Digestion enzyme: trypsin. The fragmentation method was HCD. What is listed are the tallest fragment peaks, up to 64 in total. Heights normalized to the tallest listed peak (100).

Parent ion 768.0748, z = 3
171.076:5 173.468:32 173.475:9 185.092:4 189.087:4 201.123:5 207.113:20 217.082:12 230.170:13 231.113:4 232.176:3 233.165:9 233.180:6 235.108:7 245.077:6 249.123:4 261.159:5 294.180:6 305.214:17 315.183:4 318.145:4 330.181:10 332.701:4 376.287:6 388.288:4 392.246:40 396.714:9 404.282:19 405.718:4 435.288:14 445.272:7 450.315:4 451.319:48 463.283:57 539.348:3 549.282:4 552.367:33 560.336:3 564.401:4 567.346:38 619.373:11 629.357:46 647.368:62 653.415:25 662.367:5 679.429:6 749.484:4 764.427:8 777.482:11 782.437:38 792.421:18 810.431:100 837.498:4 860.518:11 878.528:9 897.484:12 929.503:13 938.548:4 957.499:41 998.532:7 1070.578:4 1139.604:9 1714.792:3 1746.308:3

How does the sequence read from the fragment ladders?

The neutral mass is 2301.203 Da for the 3+ precursor at m/z 768.0748.

For the y series, read from the C-terminus and start from water plus a proton (19.018):
y1 451.319: +432.301 = K(+304.21)
y2 552.367: +101.048 = T
y3 653.415: +101.048 = T
y5 897.484: +244.069 = tentatively D + E, or M(+15.99) + P, order unknown
y6 998.532: +101.048 = T
What remains between the final y ion and the whole peptide (MH+)? 1303.68 = a stretch of undetermined residues

The b-ion series, read from the N-terminus, with a start of 1.007 (one proton):
b1 392.246: +391.239 = S with the terminal +304.21
b2 463.283: +71.037 = A
b3 560.336: +97.053 = P
b4 647.368: +87.032 = S
b5 810.431: +163.063 = Y
b6 957.499: +147.068 = F
b7 1070.578: +113.079 = L/I

Given the precursor mass, the b ion at 1070.578 and the y ion at 998.532 break bonds that are 234.11 apart: tentatively A + Y, or F + S, or H + P, order unknown

What the steps support is (itraq8)-SAPSYFL{234.11}T{244.069}TTK(itraq8); they leave the rest open. I and L are not distinguished.

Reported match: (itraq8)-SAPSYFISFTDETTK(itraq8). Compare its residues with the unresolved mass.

SF accounts for the 234.11 gap (calc. 234.100).
DE accounts for the 244.069 gap (calc. 244.070).
Whole peptide: calculated 2301.199 Da, measured 2301.203.

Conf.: very high, 99%
Peak labels:
b5: 810.43
b4: 647.37
b2: 463.28
y1: 451.32
b4-H2O: 629.36
b6: 957.50
b1: 392.25
a5: 782.44
y2: 552.37
y3: 653.42
SF-CO internal: 207.11
b5-H2O: 792.42
tag ion: 305.21
a2: 435.29
a6: 929.50
y5: 897.48
TD internal: 217.08
a4: 619.37
b8-H2O: 1139.60
FI-CO internal: 233.17
b2-H2O: 445.27
SF internal: 235.11
y6: 998.53
DE internal: 245.08
FI internal: 261.16
IS internal: 201.12
b7: 1070.58
PS internal: 185.09
FT internal: 249.12
FT-H2O internal: 231.11
TD-CO internal: 189.09
b3: 560.34